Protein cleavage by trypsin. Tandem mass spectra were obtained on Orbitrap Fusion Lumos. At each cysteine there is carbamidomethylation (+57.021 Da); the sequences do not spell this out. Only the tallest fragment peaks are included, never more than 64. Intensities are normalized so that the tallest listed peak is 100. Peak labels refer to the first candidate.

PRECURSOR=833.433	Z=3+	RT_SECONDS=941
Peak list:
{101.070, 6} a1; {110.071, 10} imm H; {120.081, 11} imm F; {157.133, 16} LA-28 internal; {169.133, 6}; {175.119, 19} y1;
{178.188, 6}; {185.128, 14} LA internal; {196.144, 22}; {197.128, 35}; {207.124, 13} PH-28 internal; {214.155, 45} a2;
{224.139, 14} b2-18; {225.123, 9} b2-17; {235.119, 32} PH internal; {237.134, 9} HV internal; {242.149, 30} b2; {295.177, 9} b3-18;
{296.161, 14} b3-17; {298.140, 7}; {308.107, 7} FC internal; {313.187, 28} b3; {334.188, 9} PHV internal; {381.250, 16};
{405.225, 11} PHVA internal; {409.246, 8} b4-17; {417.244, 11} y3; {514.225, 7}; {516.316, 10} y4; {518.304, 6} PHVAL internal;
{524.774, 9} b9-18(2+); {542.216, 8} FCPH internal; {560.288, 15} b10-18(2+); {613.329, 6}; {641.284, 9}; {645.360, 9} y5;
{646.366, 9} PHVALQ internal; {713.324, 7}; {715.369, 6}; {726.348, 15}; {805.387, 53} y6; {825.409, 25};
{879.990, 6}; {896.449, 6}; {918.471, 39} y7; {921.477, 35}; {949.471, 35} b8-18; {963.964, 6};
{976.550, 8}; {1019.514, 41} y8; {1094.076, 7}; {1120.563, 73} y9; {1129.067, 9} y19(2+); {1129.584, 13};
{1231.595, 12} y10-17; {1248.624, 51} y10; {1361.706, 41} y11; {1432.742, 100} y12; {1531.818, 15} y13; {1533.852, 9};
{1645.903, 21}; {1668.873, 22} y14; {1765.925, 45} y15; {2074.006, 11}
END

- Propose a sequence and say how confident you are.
  QLAIFCPHVALQTTICEVLER [very strong, 99%]

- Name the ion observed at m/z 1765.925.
  The peak at m/z 1765.925 is assigned to y15, which represents the last 15 residues (PHVALQTTICEVLER), charge 1+.

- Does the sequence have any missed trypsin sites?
  None were missed.

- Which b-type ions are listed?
  b2 and b3.

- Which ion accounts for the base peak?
  The identity of the m/z 1432.742 peak is y12: the last 12 residues (ALQTTICEVLER), charge 1+.